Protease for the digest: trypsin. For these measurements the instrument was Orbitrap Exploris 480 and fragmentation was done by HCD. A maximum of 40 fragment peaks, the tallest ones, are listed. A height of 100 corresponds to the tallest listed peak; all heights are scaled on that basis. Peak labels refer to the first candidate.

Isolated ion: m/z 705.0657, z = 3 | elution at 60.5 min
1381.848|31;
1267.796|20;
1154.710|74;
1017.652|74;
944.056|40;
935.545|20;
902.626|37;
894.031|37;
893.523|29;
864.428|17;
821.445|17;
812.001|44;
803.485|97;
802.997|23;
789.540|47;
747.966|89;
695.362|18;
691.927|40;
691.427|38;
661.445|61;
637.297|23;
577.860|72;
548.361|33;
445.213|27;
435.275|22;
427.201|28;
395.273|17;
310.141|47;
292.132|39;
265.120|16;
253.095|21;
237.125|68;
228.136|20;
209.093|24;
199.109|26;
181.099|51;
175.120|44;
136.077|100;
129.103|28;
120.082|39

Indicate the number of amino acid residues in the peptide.
Residue count: 17.

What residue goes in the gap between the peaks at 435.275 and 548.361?
The observed gap, 113.086, agrees with the residue mass of leucine or isoleucine (L/I), 113.084.

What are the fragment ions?
* 175.120 = y1 +R
* 435.275 = y3 +FL
* 548.361 = y4 +L
* 661.445 = y5 +L
* 789.540 = y6 +K
* 395.273 = y6^2+
* 902.626 = y7 +I
* 1017.652 = y8 +D
* 1154.710 = y9 +H
* 577.860 = y9^2+
* 1267.796 = y10 +I
* 1381.848 = y11 +N
* 691.427 = y11^2+
* 747.966 = y12^2+ +L
* 812.001 = y13^2+ +Q
* 893.523 = y14^2+ +Y
* 944.056 = y15^2+ +T
* 802.997 = y13-H2O^2+
* 803.485 = y13-NH3^2+
* 935.545 = y15-NH3^2+
* 209.093 = b2-H2O
* 310.141 = b3-H2O
* 199.109 = a2
* 228.136 = internal LN
* 237.125 = internal TY-CO
* 253.095 = internal HD
* 265.120 = internal TY
* 292.132 = internal YQ
* 120.082 = immonium F
* 136.077 = immonium Y
* 691.927 = y11^2+ 13C
* 894.031 = y14^2+ 13C

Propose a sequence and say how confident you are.
EPTYQLNIHDIKLLFLR
Posterior probability: 99%

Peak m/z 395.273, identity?
m/z 395.273 is labelled y6^2+, which refers to the last 6 residues (KLLFLR), charge 2+.

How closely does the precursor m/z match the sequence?
The mass error is +1.0 ppm, as the calculated m/z is 705.0650.

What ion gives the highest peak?
For m/z 136.077, the assignment is immonium Y: the immonium ion of tyrosine.